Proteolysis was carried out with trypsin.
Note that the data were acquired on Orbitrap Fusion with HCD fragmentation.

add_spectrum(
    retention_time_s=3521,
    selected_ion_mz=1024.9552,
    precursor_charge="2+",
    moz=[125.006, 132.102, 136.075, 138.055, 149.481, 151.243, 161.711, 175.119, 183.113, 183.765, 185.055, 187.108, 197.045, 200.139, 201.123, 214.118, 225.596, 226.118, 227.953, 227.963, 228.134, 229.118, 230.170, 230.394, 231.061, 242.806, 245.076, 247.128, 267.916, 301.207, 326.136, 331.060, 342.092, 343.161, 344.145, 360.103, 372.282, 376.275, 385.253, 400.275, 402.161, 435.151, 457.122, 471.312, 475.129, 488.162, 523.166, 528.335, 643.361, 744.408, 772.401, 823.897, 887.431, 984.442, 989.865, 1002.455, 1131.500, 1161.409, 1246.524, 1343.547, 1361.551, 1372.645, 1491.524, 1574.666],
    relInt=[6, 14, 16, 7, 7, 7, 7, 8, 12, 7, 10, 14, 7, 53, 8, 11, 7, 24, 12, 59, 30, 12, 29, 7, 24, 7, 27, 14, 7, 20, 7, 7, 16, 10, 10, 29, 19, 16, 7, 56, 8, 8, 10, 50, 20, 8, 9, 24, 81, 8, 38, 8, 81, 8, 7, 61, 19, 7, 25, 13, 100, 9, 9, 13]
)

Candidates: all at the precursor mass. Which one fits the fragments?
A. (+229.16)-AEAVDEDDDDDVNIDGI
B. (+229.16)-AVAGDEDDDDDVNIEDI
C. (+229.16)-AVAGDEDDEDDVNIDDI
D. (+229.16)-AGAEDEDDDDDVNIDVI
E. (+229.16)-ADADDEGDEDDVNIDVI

Answer: C

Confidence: 0.99
Explained peaks:
1361.551 b11+
643.361 b5+
887.431 b7+
1002.455 b8+
400.275 b2+
200.139 internal-NI-CO
471.312 b3+
772.401 b6+
228.134 internal-NI
230.170 whole tag
360.103 internal-DED
245.076 internal-DE
1246.524 b10+
231.061 internal-DD
528.335 b4+
301.207 b1+
475.129 internal-DEDD
1131.500 b9+
372.282 a2+
342.092 internal-DED-H2O
132.102 y1+
247.128 y2+
1574.666 b13+
1343.547 b11-H2O+
229.118 y2-H2O+
214.118 internal-VN
344.145 y3-H2O+
343.161 internal-NID
744.408 a6+
984.442 b8-H2O+